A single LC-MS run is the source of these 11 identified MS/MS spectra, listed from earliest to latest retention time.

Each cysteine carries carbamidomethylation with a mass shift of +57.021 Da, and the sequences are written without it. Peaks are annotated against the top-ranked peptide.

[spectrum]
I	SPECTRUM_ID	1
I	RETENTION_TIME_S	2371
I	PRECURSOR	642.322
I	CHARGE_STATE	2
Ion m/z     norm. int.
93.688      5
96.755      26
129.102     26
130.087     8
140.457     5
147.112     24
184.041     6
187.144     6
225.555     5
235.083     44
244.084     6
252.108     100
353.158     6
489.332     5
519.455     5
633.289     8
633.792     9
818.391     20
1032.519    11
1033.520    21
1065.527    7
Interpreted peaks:
129.102	y1-H2O
130.087	y1-NH3
147.112	y1
235.083	b2-NH3
252.108	b2
353.158	b3
818.391	y7
1032.519	y9
Proposed sequence: NHTISNNNIEK
Reliability: 0.90

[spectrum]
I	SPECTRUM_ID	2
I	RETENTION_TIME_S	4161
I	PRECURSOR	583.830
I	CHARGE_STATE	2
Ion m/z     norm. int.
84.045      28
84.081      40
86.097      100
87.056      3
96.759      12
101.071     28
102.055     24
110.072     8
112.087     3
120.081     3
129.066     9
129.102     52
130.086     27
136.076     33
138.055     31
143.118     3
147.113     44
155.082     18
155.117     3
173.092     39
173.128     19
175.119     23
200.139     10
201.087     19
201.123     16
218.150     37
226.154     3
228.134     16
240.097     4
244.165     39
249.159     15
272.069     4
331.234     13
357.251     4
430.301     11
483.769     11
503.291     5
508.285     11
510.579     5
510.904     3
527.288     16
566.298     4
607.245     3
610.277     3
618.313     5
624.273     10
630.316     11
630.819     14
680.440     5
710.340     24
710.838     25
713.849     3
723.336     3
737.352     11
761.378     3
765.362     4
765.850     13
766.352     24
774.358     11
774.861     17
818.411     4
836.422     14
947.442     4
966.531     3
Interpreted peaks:
84.081	immonium K-NH3
86.097	immonium L/I
87.056	immonium N
110.072	immonium H
129.102	y1-H2O
130.086	y1-NH3
147.113	y1
173.128	a2
200.139	y2-H2O
201.123	b2
218.150	y2
331.234	y3
430.301	y4
483.769	y9(2+)
527.288	y10(2+)
607.245	b6-NH3
624.273	b6
680.440	y6
737.352	b7
818.411	b8-H2O
836.422	b8
966.531	y9
Proposed sequence: LSGNDHIVIAK
Reliability: 0.99

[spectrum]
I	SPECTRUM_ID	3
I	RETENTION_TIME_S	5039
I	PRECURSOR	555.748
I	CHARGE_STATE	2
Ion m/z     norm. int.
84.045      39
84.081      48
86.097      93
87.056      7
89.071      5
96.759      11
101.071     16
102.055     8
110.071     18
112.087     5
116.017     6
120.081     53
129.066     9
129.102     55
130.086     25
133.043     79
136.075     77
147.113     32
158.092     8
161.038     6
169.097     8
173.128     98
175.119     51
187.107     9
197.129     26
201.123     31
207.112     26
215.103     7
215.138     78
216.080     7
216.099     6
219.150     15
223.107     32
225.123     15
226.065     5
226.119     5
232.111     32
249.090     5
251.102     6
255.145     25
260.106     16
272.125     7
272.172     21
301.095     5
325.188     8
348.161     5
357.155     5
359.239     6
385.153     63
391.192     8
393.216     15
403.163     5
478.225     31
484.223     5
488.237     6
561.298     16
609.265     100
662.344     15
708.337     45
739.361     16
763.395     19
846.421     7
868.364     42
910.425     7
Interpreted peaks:
84.045	immonium E-H2O
86.097	immonium L/I
102.055	a1
112.087	immonium R-NH3
133.043	immonium C(cam)
158.092	y1-NH3
175.119	y1
215.138	a2
225.123	b2-H2O
385.153	b3-H2O
391.192	y3
403.163	b3
478.225	y4
484.223	b4-H2O
609.265	y5
708.337	y6
868.364	y7
Proposed sequence: EICVMSSER
Reliability: 0.99
Probably co-isolated: SIM[+15.9949]TTSDIAR, 2+, precursor 555.78. Ions: b2 201.123, b3 348.161, y3 359.239, y5 561.298, y6 662.344, y7 763.395, y8 910.425

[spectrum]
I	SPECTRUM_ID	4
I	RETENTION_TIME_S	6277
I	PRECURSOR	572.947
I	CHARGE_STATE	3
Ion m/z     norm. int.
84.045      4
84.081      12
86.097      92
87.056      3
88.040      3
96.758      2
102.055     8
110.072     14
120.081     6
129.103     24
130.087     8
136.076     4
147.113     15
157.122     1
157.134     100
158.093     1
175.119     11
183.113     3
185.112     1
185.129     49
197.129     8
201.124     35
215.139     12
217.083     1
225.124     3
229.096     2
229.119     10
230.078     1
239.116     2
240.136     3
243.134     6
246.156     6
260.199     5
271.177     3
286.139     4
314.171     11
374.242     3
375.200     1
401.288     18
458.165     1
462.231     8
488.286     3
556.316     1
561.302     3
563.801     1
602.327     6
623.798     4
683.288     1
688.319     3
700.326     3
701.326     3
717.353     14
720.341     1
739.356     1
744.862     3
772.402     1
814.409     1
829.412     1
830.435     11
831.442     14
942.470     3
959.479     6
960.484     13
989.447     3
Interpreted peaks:
84.045	immonium E-H2O
84.081	immonium K-NH3
86.097	immonium L/I
87.056	immonium N
88.040	a1
102.055	immonium E
158.093	y1-NH3
175.119	y1
201.124	a2
229.119	b2
246.156	y2
375.200	y3
462.231	y4
561.302	y5
623.798	y11(2+)
688.319	y12(2+)
744.862	y13(2+)
772.402	y7
829.412	y8
989.447	y9
Proposed sequence: DLIEKECGPNVSEAR
Reliability: 0.99
Probably co-isolated: ALELDNNNIK, 2+, precursor 572.30. Ions: y1 147.113, b2 185.129, y2 260.199, b3 314.171, y3 374.242, y4 488.286, y5 602.327, y6 717.353, y7 830.435, y8 959.479

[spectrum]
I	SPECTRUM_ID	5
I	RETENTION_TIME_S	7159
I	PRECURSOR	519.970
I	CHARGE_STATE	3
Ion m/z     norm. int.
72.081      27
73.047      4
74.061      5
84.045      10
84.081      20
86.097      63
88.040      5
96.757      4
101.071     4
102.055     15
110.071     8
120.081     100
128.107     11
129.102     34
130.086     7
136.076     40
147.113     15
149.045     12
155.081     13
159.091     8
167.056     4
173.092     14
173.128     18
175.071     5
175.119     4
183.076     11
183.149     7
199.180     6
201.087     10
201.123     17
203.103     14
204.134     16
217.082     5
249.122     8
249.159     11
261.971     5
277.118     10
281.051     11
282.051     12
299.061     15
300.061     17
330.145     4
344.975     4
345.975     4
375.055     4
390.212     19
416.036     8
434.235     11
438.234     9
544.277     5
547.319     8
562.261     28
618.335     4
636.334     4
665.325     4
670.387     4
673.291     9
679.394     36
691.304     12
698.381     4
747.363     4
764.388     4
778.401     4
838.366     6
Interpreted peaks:
72.081	immonium V
74.061	immonium T
84.045	immonium E-H2O
86.097	immonium L/I
102.055	immonium E
173.128	a2
175.119	y1
201.123	b2
434.235	y4
547.319	y5
670.387	y12-H2O(2+)
679.394	y12(2+)
698.381	internal-PTRTEI
Proposed sequence: VTPTRTEIIISATR
Reliability: 0.90
Probably co-isolated: EAFEGDWGK, 2+, precursor 519.73. Ions: y1 147.113, b2 201.087, y2 204.134, y3 390.212, y5 562.261, y6 691.304, y7 838.366

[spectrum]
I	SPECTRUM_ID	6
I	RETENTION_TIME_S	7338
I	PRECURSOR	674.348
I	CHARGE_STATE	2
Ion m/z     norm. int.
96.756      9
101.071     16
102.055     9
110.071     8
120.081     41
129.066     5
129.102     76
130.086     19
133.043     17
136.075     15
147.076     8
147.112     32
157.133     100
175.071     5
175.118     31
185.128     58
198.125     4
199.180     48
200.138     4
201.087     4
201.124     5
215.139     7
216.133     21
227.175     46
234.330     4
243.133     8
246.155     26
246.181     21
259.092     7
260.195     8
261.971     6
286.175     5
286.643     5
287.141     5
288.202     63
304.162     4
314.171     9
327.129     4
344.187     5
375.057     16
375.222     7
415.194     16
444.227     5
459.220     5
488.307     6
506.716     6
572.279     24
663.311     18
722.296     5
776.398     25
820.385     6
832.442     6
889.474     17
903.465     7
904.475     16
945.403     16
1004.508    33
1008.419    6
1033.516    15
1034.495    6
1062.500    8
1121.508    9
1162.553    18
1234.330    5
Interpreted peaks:
101.071	a2
102.055	immonium E
129.066	b2
175.118	y1
304.162	y2
344.187	b4
459.220	b5
663.311	y5
776.398	y6
889.474	y7
1004.508	y8
Proposed sequence: GASKDILMEVER
Reliability: 0.90
Probably co-isolated: ALEEANTELEVK, 2+, precursor 673.35. Ions: y1 147.112, b2 185.128, y2 246.181, b3 314.171, y3 375.222, y4 488.307, y7 832.442

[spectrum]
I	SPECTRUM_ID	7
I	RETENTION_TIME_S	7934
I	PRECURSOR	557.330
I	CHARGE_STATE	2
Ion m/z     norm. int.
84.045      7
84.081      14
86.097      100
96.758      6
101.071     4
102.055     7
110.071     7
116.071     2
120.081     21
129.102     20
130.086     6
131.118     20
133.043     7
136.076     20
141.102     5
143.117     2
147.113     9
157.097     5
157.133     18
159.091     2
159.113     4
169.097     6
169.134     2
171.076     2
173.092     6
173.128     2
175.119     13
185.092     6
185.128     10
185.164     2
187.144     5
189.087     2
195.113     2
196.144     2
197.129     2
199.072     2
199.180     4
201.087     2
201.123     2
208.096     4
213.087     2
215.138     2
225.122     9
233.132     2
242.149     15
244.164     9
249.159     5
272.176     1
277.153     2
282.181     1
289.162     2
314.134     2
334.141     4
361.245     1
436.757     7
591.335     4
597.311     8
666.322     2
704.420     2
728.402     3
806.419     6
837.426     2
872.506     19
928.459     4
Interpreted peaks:
84.045	immonium E-H2O
84.081	immonium K-NH3
86.097	immonium L/I
101.071	immonium Q
102.055	immonium E
129.102	y1-H2O
130.086	y1-NH3
147.113	y1
225.122	b2-NH3
242.149	b2
282.181	internal-PAL
361.245	y3
436.757	y8(2+)
591.335	y5
704.420	y6
837.426	b8-NH3
872.506	y8
Proposed sequence: LQPALTETIK
Reliability: 0.99

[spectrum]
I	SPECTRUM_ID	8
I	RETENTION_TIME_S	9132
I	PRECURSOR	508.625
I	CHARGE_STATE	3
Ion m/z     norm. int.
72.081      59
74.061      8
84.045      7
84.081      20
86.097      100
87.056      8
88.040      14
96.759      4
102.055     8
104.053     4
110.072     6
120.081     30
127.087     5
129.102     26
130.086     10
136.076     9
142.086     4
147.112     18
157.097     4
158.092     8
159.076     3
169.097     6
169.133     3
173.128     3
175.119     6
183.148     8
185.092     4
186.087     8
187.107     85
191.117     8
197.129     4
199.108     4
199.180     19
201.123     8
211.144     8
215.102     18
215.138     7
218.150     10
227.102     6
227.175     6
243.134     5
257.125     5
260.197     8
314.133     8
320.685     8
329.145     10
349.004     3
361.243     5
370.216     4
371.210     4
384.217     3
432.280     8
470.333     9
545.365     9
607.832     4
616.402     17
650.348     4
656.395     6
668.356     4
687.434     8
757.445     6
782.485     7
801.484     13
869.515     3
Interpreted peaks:
72.081	immonium V
74.061	y1(2+)
84.045	immonium E-H2O
84.081	immonium K-NH3
86.097	immonium L/I
88.040	immonium D
102.055	immonium E
129.102	y1-H2O
130.086	y1-NH3
147.112	y1
169.133	a2
197.129	b2
211.144	b4-NH3(2+)
260.197	y2
370.216	y7-H2O(2+)
384.217	b7(2+)
470.333	y4
607.832	y11(2+)
650.348	b6-H2O
656.395	y6
668.356	b6
757.445	y7
Proposed sequence: VPLKDDVTGEPLIK
Reliability: 0.99

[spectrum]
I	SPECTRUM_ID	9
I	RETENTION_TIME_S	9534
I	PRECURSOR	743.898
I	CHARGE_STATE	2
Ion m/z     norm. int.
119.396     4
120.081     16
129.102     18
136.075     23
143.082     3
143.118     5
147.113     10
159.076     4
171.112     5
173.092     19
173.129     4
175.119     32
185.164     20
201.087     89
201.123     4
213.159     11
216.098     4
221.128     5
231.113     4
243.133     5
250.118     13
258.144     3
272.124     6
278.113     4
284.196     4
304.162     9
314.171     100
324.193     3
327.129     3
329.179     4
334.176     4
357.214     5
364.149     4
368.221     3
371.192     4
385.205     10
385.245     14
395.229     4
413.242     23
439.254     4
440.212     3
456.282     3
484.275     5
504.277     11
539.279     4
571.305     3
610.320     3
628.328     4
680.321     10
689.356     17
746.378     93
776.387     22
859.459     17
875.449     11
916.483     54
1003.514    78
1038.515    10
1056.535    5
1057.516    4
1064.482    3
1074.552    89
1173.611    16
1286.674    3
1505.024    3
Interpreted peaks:
143.118	internal-VA-CO
159.076	internal-AS
171.112	internal-VA
173.092	a2
173.129	internal-SL-CO
175.119	y1
185.164	internal-LV-CO
201.087	b2
201.123	internal-SL
213.159	internal-LV
216.098	internal-QS
243.133	internal-EL
258.144	internal-VAS
284.196	internal-LVA
304.162	y2
314.171	b3
329.179	internal-QSL
385.245	a4
395.229	b4-H2O
413.242	b4
456.282	a5
484.275	b5
504.277	y4
571.305	b6
610.320	b7-H2O
628.328	b7
689.356	y6
746.378	y7
859.459	y8
916.483	y9
1003.514	y10
1056.535	y11-H2O
1057.516	y11-NH3
1074.552	y11
1173.611	y12
Proposed sequence: AELVASGIGGQSLER
Reliability: 0.99

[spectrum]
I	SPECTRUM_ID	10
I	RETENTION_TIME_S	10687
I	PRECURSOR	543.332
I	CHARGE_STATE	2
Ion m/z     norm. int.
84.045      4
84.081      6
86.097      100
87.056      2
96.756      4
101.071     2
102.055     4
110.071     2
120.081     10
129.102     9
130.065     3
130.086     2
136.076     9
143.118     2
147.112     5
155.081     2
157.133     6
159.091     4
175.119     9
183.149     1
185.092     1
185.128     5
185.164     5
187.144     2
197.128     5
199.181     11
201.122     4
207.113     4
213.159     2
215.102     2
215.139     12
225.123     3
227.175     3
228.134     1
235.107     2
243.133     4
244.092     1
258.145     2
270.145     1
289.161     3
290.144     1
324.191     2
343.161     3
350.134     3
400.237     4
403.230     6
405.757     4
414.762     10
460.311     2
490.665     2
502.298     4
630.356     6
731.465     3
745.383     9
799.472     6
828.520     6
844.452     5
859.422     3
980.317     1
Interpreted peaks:
84.081	immonium K-NH3
86.097	immonium L/I
129.102	y1-H2O
130.086	y1-NH3
147.112	y1
155.081	internal-PG
187.144	internal-TI-CO
197.128	internal-TI-H2O
199.181	internal-II-CO
201.122	internal-TV
215.139	internal-TI
227.175	internal-II
258.145	b3
405.757	y8-H2O(2+)
414.762	y8(2+)
460.311	y4
731.465	y7
828.520	y8
Proposed sequence: SGLPGTIITVK
Reliability: 0.90
Probably co-isolated: ELVDQVLDR, 2+, precursor 543.79. Ions: y1 175.119, b2 243.133, y2 290.144, y3 403.230, y4 502.298, y5 630.356, y6 745.383, y7 844.452

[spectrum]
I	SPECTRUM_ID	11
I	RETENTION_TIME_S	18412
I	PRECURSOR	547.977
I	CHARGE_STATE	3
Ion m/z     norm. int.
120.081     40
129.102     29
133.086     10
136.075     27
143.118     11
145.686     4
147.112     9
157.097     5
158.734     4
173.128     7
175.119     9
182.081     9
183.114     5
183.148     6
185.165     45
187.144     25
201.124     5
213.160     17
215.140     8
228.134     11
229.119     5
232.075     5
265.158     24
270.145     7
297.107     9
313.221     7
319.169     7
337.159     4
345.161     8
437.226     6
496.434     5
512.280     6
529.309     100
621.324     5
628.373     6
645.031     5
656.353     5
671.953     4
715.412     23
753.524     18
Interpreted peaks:
175.119	y1
187.144	a2
215.140	b2
265.158	y5(2+)
319.169	y3
512.280	y5-NH3
529.309	y5
628.373	y6
656.353	b6
715.412	y7
Proposed sequence: TLNDLVASISVPISGR
Reliability: 0.90

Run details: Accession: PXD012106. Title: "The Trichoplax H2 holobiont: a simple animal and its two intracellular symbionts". Sample from Trichoplax sp. H2. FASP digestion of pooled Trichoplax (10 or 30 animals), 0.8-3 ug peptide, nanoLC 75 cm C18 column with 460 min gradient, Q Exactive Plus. The peptides result from digestion with trypsin. Peptides were fragmented with HCD.